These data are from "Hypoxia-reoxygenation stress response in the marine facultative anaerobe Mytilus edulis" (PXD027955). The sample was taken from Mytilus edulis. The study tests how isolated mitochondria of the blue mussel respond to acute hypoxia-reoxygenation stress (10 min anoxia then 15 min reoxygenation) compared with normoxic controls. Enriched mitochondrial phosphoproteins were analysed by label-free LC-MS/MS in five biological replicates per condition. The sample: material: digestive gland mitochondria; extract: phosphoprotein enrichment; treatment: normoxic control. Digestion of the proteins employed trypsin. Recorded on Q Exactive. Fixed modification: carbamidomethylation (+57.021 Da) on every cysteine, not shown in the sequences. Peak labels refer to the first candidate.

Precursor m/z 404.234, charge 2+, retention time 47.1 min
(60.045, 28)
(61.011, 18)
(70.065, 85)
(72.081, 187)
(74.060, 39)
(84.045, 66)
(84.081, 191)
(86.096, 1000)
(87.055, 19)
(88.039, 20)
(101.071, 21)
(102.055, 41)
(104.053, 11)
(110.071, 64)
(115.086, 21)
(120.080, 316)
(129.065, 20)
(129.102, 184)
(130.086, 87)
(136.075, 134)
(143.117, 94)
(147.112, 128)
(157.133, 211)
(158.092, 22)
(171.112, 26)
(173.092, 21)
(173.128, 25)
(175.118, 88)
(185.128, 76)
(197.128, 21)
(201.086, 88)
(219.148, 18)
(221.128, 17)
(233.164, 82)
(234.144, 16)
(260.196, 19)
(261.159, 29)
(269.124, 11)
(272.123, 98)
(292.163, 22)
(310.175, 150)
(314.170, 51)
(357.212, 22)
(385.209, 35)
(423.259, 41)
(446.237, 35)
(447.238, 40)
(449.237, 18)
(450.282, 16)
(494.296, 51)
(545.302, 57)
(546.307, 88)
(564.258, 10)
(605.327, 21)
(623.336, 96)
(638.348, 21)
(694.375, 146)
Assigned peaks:
y1: 147.112
y2: 310.175
y3: 423.259
y4: 494.296
y5: 623.336
y6: 694.375
b2: 185.128
b3: 314.170
b4: 385.209
y1-H2O: 129.102
y1-NH3: 130.086
y2-H2O: 292.163
y5-H2O: 605.327
a2: 157.133
a4: 357.212
internal AE-CO: 173.092
internal AE: 201.086
internal AEA: 272.123
imm. E-H2O: 84.045
imm. K-NH3: 84.081
imm. L/I: 86.096
imm. E: 102.055
imm. Y: 136.075
Candidates:
- LAEALYK [99%]
Modifications: none
Theoretical neutral mass: 806.4538 Da
Bonds covered: 6 of 6
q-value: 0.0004
Neutral mass: 806.453 Da
Order taken from the database: none